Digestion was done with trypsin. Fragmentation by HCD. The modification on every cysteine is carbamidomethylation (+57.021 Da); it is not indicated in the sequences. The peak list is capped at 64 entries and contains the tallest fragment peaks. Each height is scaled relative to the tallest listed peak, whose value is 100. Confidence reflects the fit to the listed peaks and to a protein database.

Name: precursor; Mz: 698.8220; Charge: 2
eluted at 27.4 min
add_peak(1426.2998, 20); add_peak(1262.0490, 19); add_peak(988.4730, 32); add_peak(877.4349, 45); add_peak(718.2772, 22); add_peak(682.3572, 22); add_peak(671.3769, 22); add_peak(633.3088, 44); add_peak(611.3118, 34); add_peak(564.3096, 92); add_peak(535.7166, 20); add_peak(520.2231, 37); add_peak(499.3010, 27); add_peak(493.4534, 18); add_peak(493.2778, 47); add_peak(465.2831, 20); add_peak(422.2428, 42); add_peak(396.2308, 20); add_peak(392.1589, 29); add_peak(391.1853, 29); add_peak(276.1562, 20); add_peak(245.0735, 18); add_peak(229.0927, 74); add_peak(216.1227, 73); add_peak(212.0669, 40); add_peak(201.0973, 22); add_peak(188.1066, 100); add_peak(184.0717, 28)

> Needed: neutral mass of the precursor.
The value is 1395.629 Da, the product of (m/z − 1.00728) and 2.

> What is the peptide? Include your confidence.
NNYQMIIEDEK
Confidence in the match: 0.99
Not ruled out: none

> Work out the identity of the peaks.
276.1562  y2
391.1853  y3
633.3088  y5
229.0927  b2
392.1589  b3
520.2231  b4
877.4349  b7
212.0669  b2-NH3
988.4730  b8-H2O
201.0973  a2

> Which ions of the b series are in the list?
b2, b3, b4 and b7.

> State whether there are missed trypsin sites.
No missed cleavages.